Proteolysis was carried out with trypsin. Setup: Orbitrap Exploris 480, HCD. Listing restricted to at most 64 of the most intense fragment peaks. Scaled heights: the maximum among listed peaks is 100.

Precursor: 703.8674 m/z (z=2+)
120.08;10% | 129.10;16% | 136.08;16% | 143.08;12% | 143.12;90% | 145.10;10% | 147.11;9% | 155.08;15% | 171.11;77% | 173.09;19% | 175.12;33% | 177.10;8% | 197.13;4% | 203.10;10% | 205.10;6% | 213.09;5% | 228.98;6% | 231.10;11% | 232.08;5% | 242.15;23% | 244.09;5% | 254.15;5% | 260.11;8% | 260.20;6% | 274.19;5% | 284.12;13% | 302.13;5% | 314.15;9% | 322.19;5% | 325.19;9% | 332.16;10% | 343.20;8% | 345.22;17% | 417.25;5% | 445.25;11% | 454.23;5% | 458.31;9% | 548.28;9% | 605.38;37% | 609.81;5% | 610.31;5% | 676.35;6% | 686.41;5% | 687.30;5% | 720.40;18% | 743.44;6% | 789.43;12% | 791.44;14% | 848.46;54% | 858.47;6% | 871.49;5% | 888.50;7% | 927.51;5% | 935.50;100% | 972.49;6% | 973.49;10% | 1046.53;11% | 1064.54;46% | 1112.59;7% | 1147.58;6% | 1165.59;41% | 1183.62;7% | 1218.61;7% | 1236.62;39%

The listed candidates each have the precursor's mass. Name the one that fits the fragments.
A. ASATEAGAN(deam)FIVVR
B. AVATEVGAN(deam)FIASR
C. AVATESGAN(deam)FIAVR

Choice C (AVATESGAN(deam)FIAVR).

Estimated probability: 99%
Ion assignments:
  120.08 F immonium
  143.12 a2
  145.10 AT-28 internal
  155.08 AT-18 internal
  171.11 b2
  173.09 AT internal
  175.12 y1
  203.10 TE-28 internal
  213.09 TE-18 internal
  231.10 TE internal
  242.15 b3
  244.09 GAN(deam) internal
  274.19 y2
  284.12 ATE-18 internal
  302.13 ATE internal
  325.19 b4-18
  343.20 b4
  345.22 y3
  454.23 b5-18
  458.31 y4
  605.38 y5
  609.81 y12-18^2+
  610.31 y12-18^2+ isotope
  720.40 y6
  791.44 y7
  848.46 y8
  935.50 y9
  1046.53 y10-18
  1064.54 y10
  1147.58 y11-18
  1165.59 y11
  1218.61 y12-18
  1236.62 y12